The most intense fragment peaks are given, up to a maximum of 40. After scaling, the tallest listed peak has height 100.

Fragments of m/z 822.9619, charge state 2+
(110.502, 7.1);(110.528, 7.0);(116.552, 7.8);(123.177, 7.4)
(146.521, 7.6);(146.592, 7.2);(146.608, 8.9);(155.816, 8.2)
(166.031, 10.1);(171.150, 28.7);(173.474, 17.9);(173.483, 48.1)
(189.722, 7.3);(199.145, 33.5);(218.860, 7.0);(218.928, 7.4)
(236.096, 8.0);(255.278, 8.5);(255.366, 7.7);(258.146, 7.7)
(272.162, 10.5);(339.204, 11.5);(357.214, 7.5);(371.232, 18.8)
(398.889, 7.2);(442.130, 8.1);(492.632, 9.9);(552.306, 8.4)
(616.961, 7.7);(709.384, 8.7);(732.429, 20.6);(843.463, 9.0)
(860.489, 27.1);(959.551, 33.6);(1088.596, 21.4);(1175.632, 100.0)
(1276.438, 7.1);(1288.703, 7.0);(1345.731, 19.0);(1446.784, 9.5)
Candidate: VVTGISEVQSQSVALK
Estimated probability: 99%
Chemical formula: C71H125N19O25; Theoretical neutral mass: 1643.9094 Da; Explained intensity: 60%; Backbone bonds with an ion: 8 of 15; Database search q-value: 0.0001; Stretches of unproven order: S10-K16
Assignments:
171.150 a2
199.145 b2
258.146 int VTG
272.162 int TGI
339.204 b4-H2O
357.214 b4
371.232 int VTGI
732.429 y7
843.463 y8-NH3
860.489 y8
959.551 y9
1088.596 y10
1175.632 y11
1288.703 y12
1345.731 y13
1446.784 y14

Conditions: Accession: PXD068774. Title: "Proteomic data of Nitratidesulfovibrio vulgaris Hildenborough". The sample is from Nitratidesulfovibrio vulgaris str. Hildenborough. The sample: strain: Hildenborough DSM 644; material: whole cell pellet; treatment: no sulfamethoxazole; dose: 0 µM; medium: hydrogen, acetate, sulfate; time: day 31, late stationary phase; extract: tryptic digest of crude extract. Protease for the digest: trypsin. Fragmentation by HCD; spectra measured on Orbitrap Fusion.